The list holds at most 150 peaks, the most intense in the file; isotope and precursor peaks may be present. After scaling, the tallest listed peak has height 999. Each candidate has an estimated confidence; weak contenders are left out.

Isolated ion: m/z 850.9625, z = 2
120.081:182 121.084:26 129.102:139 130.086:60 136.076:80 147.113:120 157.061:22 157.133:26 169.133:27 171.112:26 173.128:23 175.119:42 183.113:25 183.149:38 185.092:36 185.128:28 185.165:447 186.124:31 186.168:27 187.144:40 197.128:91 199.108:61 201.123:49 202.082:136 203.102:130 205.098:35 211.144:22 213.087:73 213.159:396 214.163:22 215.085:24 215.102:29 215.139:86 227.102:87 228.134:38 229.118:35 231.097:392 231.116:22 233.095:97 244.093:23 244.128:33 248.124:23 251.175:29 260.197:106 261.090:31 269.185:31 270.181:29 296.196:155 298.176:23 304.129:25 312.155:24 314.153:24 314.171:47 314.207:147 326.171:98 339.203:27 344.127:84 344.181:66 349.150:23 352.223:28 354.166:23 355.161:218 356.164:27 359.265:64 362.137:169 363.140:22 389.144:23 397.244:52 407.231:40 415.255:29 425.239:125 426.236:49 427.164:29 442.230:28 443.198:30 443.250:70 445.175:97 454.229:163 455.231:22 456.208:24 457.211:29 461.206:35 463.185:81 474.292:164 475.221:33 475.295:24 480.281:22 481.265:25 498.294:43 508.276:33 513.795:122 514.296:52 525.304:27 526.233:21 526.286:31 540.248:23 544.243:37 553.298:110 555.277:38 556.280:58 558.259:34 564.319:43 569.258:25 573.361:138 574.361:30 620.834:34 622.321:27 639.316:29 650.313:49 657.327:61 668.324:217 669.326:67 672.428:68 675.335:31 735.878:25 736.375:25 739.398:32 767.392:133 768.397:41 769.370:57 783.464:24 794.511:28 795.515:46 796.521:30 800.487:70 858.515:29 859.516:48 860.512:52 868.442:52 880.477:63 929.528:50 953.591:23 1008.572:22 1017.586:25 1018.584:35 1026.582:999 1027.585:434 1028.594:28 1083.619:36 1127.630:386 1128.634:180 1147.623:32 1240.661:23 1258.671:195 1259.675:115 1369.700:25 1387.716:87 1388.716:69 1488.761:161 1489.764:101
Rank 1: VLTEMTPEQVVDVIK
Match probability: 0.99
Modifications: none; Chemical formula: C75H129N17O25S; Explained intensity: 75%; Backbone bonds with an ion: 13 of 14; Observed mass: 1699.910 Da; Stretches of unproven order: V1-L2
Fragment matches:
129.102	y1-H2O+
130.086	y1-NH3+
147.113	y1+
171.112	int. TP-CO
185.165	a2+
186.168	a2+ isotope
187.144	int. LT-CO
197.128	int. LT-H2O
199.108	int. TP
203.102	int. TE-CO
205.098	int. MT-CO
213.087	int. TE-H2O
213.159	b2+
214.163	b2+ isotope
215.085	int. MT-H2O
215.102	int. VD
215.139	int. LT
227.102	int. PE
228.134	int. QV
231.097	int. TE
233.095	int. MT
260.197	y2+
261.090	int. EM
296.196	b3-H2O+
314.171	int. VVD
314.207	b3+
326.171	int. LTE-H2O
344.127	int. TEM-H2O
344.181	int. LTE
355.161	int. PEQ
356.164	int. PEQ isotope
359.265	y3+
362.137	int. TEM
363.140	int. TEM isotope
415.255	a4+
425.239	b4-H2O+
442.230	int. QVVD
443.250	b4+
454.229	int. PEQV
455.231	int. PEQV isotope
456.208	int. TPEQ
463.185	int. TEMT
474.292	y4+
475.221	int. LTEM
475.295	y4+ isotope
513.795	y9++
514.296	y9++ isotope
553.298	int. PEQVV
556.280	b5-H2O+
564.319	y10++
573.361	y5+
574.361	y5+ isotope
620.834	y11-H2O++
657.327	b6-H2O+
668.324	int. PEQVVD
669.326	int. PEQVVD isotope
672.428	y6+
675.335	b6+
735.878	y13-H2O++
736.375	y13-H2O++ isotope
783.464	y7-NH3+
800.487	y7+
929.528	y8+
1008.572	y9-H2O+
1026.582	y9+
1027.585	y9+ isotope
1028.594	y9+ 2nd isotope
1127.630	y10+
1128.634	y10+ isotope
1240.661	y11-H2O+
1258.671	y11+
1259.675	y11+ isotope
1369.700	y12-H2O+
1387.716	y12+
1388.716	y12+ isotope
1488.761	y13+
1489.764	y13+ isotope

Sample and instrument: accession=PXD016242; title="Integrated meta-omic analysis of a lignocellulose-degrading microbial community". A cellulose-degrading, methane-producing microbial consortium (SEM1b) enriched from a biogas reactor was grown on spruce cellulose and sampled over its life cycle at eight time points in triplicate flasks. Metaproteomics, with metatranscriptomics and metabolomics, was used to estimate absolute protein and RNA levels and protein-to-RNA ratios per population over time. Sample conditions: organism: SEM1b microbial consortium (Ruminiclostridium thermocellum, Coprothermobacter proteolyticus, Methanothermobacter thermautotrophicus and others); material: cells from culture; medium: spruce cellulose medium; time: 13 h. Digestion protease: trypsin. The instrument was Q Exactive, and the fragmentation method was HCD.